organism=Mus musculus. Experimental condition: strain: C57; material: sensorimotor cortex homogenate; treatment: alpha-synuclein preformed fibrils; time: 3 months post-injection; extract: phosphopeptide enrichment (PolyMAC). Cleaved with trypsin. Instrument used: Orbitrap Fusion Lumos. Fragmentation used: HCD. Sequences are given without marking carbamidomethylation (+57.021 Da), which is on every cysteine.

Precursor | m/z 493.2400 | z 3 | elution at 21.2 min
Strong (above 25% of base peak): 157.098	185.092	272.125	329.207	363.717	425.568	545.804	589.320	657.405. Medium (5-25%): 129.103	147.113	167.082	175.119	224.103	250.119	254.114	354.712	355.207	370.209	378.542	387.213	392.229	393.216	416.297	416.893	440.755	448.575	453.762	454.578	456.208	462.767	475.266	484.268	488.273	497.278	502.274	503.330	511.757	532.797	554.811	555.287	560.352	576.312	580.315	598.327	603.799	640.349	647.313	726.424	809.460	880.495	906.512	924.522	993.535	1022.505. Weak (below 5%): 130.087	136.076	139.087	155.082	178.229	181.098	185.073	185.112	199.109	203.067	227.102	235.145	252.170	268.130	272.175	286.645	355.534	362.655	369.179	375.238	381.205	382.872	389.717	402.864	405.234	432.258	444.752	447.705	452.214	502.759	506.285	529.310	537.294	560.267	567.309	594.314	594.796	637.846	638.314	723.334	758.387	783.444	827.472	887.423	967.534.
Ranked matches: {"SPSPSPTS[+79.9663]PGSLRK": "99%"}
Modified residues: phosphorylation on S8
Theoretical neutral mass: 1476.6974 Da
Protein: Serine/threonine-protein kinase DCLK1 (Dclk1, Q9JLM8)
Residues: 330-343
Protein's organism: Mus musculus
Measured neutral mass: 1476.698 Da
What each peak is: y1-18 = 129.103, y1-17 = 130.087, y1 = 147.113, internal-PG = 155.082, a2 = 157.098, b2-18 = 167.082, internal-PT-18 = 181.098, b2 = 185.092, internal-PT = 199.109, y4(2+) = 252.170, b3-18 = 254.114, b3 = 272.125, y6(2+) = 329.207, y7-98(2+) = 363.717, b4 = 369.179, y3 = 416.297, b5 = 456.208, y9-98(2+) = 462.767, y4 = 503.330, y10-98(2+) = 506.285, y9(2+) = 511.757, y11-98(2+) = 554.811, y5 = 560.352, y11-18(2+) = 594.796, y12-98(2+) = 598.327, y11(2+) = 603.799, y12-18(2+) = 638.314, y12(2+) = 647.313, y6 = 657.405, b8-98 = 723.334, y7-98 = 726.424, y8-98 = 827.472, y9-98 = 924.522, y9 = 1022.505